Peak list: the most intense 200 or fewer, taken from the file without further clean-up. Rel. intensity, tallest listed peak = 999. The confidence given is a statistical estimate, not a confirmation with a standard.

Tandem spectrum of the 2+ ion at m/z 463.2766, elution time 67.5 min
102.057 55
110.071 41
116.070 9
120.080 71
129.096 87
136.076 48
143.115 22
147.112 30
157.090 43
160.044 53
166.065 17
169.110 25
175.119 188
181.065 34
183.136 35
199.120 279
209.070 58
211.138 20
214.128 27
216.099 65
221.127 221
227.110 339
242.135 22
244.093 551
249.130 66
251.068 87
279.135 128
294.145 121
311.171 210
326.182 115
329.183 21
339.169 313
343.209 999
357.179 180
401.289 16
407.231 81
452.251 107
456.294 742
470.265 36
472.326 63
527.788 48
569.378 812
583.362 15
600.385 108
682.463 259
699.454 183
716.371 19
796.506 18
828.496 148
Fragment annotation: 175.12 -> y1+ +R | 343.21 -> y3+ +PA | 456.29 -> y4+ +I | 569.38 -> y5+ +L | 682.46 -> y6+ +I | 796.51 -> y7+ +N | 244.09 -> b2+ +EN | 357.18 -> b3+ +I | 470.27 -> b4+ +L | 326.18 -> y3-NH3+ | 339.17 -> b3-H2O+ | 452.25 -> b4-H2O+ | 102.06 -> a1+ | 216.10 -> a2+ | 329.18 -> a3+
Proposed peptides:
- ENILIPAR - firm
Error: -0.7 ppm
Matched intensity: 62%
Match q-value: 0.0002
Protein's organism: Heligmosomoides polygyrus
Measured neutral mass: 924.539 Da
Order not fixed by the main ion series: P6-A7

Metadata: Sample from Heligmosomoides polygyrus bakeri. The study compares the excretory-secretory proteins of Heligmosomoides polygyrus bakeri fourth-stage larvae, males and females, that developed in mice with dextran sulphate sodium-induced colitis or in untreated control mice. Larvae were collected six days after infection, cultured by sex, and their secreted proteins identified by LC-MS/MS. Experimental condition: material: excretory-secretory products; time: L4 stage (6 days post infection). The peptides result from digestion with trypsin. Instrument: LTQ Orbitrap Elite.